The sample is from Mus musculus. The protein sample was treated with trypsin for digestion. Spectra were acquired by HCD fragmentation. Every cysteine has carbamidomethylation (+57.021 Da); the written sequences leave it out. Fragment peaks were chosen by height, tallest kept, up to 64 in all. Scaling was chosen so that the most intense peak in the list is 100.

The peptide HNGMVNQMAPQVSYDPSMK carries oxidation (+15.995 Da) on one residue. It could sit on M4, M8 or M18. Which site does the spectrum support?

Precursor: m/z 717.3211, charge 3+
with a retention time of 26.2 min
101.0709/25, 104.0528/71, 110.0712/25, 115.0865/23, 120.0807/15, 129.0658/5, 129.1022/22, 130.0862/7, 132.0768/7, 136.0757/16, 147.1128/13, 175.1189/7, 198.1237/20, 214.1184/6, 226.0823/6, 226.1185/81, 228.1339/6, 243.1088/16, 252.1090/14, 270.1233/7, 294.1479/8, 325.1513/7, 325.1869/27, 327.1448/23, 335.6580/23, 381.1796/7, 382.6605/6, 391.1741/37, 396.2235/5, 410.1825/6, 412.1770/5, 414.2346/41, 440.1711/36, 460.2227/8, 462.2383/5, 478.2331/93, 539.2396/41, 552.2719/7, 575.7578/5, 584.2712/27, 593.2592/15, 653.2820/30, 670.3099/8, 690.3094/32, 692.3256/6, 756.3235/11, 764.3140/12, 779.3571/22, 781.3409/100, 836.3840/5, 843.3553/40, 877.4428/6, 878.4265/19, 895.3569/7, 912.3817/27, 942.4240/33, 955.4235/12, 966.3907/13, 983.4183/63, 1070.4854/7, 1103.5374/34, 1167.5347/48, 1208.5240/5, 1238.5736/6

ion(s): y4 at 478.2331, b9 at 983.4183 and y10 at 1167.5347 | fits: M18 | does not fit: M8. Placement on M18 fits y4 at 478.2331, b7 at 781.3409 and b9 at 983.4183; placement on M4 does not. M18 is the modified position, so the peptide reads HNGMVNQMAPQVSYDPSM(ox)K.

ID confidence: 0.99
What each peak is: {"781.3409": "b7", "478.2331": "y4", "226.1185": "PQ internal", "104.0528": "immonium M", "983.4183": "b9", "1167.5347": "y10", "414.2346": "y4-CH4SO", "539.2396": "b5", "843.3553": "y7", "391.1741": "b7++", "440.1711": "b4", "1103.5374": "y10-CH4SO", "942.4240": "y8", "690.3094": "PQVSYD internal", "653.2820": "b6", "912.3817": "b8", "584.2712": "y10++", "325.1869": "PQV internal", "101.0709": "immonium Q", "110.0712": "immonium H", "327.1448": "b6++", "779.3571": "b14++", "129.1022": "y1-H2O", "198.1237": "PQ-CO internal", "878.4265": "y8-CH4SO", "243.1088": "NQ internal", "136.0757": "immonium Y", "593.2592": "y5", "252.1090": "b2", "147.1128": "y1", "966.3907": "b9-NH3", "764.3140": "b7-NH3", "955.4235": "a9", "756.3235": "y6", "294.1479": "y2", "460.2227": "y4-H2O", "270.1233": "b5++", "895.3569": "b8-NH3", "1070.4854": "y9", "381.1796": "y3", "130.0862": "y1-NH3", "552.2719": "y10-CH4SO++", "214.1184": "VN internal", "228.1339": "QV internal", "382.6605": "b7-NH3++", "1238.5736": "y11", "692.3256": "y6-CH4SO", "1208.5240": "b11", "412.1770": "a4", "575.7578": "y10-NH3++", "396.2235": "APQV internal"}